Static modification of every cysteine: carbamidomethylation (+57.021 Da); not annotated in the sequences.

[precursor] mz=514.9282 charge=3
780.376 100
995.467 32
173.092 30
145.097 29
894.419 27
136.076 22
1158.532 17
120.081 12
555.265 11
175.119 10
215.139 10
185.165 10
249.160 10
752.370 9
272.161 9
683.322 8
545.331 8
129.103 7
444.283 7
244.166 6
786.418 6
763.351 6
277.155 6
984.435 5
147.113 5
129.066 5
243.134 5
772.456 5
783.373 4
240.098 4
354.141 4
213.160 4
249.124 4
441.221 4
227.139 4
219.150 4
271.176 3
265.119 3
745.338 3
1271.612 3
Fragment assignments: y(1) +R 175.119, y(3) +HE 441.221, y(4) +N 555.265, y(5) +Q 683.322, y(6) +P 780.376, y(7) +N 894.419, y(8) +T 995.467, y(9) +Y 1158.532, y(10) +L 1271.612, b(2) +TA 173.092, b(3) +V 272.161, y(6)-NH3 763.351, a(2) 145.097, a(3) 244.166, int(VL-CO) 185.165, int(VL) 213.160, int(LY-CO) 249.160, int(YT) 265.119, int(LY) 277.155, immonium Y 136.076
Best match: TAVLYTNPQNHER
Match confidence: 0.99
Competing matches: nothing close
Molecular formula: C66H103N21O22
Theoretical neutral mass: 1541.7587 Da
Share of listed intensity explained: 75%
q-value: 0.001
Protein match: Aldehyde-alcohol dehydrogenase (adhE, A0A0B7H3C5)
Residues: 368-380
Neutral mass: 1541.763 Da
Peptide ends: one end was not made by the enzyme
Order taken from the database: T1-A2, H11-E12

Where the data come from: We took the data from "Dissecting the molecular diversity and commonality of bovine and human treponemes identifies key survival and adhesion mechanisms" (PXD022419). Experimental condition: organism: Treponema phagedenis; material: cell pellet. Enzyme used for proteolysis: trypsin. Tandem mass spectra were obtained on Q Exactive.